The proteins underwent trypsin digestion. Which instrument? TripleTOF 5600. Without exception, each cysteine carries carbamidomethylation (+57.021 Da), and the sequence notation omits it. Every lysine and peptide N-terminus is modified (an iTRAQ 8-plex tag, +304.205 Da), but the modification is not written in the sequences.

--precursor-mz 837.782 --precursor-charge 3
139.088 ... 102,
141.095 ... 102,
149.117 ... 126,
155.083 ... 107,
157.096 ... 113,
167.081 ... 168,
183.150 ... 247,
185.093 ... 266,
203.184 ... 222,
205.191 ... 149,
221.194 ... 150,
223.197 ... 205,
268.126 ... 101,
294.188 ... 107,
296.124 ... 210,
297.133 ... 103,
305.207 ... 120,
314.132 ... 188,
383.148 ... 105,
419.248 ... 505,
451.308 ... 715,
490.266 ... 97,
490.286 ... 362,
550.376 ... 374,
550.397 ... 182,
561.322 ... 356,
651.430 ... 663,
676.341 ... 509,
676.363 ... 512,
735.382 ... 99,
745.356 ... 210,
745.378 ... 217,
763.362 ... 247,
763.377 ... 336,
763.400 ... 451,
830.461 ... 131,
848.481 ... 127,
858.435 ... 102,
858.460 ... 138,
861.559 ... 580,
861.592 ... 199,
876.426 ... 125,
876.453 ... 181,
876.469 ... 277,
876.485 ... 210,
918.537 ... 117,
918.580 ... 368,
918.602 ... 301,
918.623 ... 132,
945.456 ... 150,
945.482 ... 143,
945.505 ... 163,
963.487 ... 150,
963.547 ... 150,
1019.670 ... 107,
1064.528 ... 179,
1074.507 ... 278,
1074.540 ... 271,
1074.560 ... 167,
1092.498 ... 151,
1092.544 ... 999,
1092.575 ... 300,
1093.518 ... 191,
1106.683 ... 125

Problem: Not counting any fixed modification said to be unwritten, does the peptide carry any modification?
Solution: Nope.

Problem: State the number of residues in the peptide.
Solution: Length: 19 residues.

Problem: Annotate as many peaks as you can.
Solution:
y2 +VK 550.397
y3 +T 651.430
y5 +PI 861.559
y6 +G 918.602
y8 +ST 1106.683
b1 +N 419.248
b2 +A 490.286
b3 +A 561.322
b4 +D 676.363
b5 +S 763.400
b6 +I 876.469
b7 +S 963.487
b8 +E 1092.544
b5-H2O 745.378
b6-H2O 858.460
b7-H2O 945.505
b8-H2O 1074.540
int PS-CO 157.096
int PS-H2O 167.081
int PS 185.093
int SEP-H2O 296.124
int SEP 314.132

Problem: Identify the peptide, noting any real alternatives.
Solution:
1. NAADSISEPSESTGPITVK	99%